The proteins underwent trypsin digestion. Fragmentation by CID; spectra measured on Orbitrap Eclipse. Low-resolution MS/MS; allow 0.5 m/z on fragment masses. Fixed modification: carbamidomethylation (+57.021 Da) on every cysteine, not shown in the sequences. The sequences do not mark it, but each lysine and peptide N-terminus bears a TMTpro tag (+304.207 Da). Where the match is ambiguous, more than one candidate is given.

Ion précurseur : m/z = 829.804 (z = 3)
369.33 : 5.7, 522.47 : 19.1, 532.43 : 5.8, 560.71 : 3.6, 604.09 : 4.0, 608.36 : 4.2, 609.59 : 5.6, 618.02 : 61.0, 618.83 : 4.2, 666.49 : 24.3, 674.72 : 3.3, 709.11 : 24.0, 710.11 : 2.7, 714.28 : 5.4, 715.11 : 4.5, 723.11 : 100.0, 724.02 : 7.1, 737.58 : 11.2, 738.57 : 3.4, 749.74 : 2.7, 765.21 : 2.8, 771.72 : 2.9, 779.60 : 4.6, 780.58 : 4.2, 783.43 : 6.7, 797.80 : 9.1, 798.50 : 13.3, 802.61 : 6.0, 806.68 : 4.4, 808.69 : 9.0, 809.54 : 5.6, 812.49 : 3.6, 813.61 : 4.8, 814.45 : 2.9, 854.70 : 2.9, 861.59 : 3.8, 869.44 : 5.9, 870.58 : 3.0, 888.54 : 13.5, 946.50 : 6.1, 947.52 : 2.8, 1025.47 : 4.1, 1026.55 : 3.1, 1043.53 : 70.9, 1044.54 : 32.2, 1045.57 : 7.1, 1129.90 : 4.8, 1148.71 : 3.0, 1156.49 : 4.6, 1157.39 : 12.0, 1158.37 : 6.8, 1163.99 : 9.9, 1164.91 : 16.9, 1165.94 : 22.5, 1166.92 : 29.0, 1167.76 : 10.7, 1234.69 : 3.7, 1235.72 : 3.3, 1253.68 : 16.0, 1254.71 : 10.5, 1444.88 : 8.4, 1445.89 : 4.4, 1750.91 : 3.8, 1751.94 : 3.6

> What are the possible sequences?
KPTQGNPLPPQIFNGDR
Assignment confidence: firm

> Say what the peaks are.
608.36 [y(5)] | 946.50 [y(8)] | 1043.53 [y(9)] | 522.47 [y(9) 2+] | 1156.49 [y(10)] | 1253.68 [y(11)] | 1750.91 [y(16)] | 737.58 [b(1)] | 369.33 [b(1) 2+] | 532.43 [b(4) 2+] | 1234.69 [b(6)] | 618.02 [b(6) 2+] | 666.49 [b(7) 2+] | 1444.88 [b(8)] | 723.11 [b(8) 2+] | 771.72 [b(9) 2+] | 1157.39 [b(16) 2+] | 806.68 [a(2)] | 738.57 [b(1) M+1] | 947.52 [y(8) M+1] | 1044.54 [y(9) M+1] | 1235.72 [b(6) M+1] | 1254.71 [y(11) M+1] | 1445.89 [b(8) M+1] | 1751.94 [y(16) M+1]